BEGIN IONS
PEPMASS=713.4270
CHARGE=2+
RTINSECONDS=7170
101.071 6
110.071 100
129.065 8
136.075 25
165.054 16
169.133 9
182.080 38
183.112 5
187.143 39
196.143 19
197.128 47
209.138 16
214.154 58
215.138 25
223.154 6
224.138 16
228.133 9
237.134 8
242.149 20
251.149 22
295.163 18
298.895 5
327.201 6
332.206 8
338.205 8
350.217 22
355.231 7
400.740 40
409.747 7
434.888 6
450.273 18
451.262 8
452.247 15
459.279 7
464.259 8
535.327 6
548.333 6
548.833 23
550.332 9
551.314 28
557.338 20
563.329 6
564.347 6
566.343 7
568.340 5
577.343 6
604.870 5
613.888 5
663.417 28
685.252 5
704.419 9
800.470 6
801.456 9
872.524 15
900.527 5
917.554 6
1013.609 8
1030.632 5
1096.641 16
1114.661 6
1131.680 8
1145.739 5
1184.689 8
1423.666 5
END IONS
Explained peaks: 110.071 -> immonium H | 214.154 -> a2 | 197.128 -> int(IT-18) | 400.740 -> b7-18^2+ | 187.143 -> int(IT-28) | 182.080 -> y1 | 663.417 -> b6-18 | 551.314 -> b5-17 | 136.075 -> immonium Y | 215.138 -> int(IT) | 350.217 -> int(VLH) | 251.149 -> int(LH) | 557.338 -> b10-18^2+ | 242.149 -> b2 | 295.163 -> y2 | 450.273 -> b8-18^2+ | 224.138 -> b2-18 | 209.138 -> int(HV-28) | 452.247 -> b4-17 | 704.419 -> p-18^2+ | 228.133 -> int(LN) | 801.456 -> b7-17 | 550.332 -> b5-18 | 451.262 -> b4-18 | 338.205 -> b3-17 | 1013.609 -> b9-17 | 464.259 -> int(NVLH) | 1184.689 -> y10 | 237.134 -> int(HV) | 1131.680 -> b10 | 566.343 -> b10^2+ | 409.747 -> b7^2+ | 459.279 -> b8^2+ | 355.231 -> b3 | 800.470 -> b7-18 | 223.154 -> int(LH-28) | 1114.661 -> b10-17 | 327.201 -> int(LNV) | 101.071 -> a1 | 917.554 -> b8 | 1030.632 -> b9 | 568.340 -> b5 | 900.527 -> b8-17 | 613.888 -> b11-18^2+
Interpretation: QLLNVLHVITLY
Assignment confidence: 99%
Modifications: none | Formula: C68H112N16O17 | Monoisotopic mass: 1424.8391 Da | Intensity explained: 81% | Bond coverage: 8 of 11 | Protein match: Alpha-1,4 glucan phosphorylase (bma-pygl-1, A0A0K0JKZ9) | Observed mass: 1424.839 Da | Termini: one end was not made by the enzyme

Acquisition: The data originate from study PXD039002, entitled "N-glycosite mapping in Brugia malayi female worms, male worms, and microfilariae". The sample derives from Brugia malayi. Proteolysis was carried out with trypsin. MS2 spectra: HCD, acquired on Q Exactive.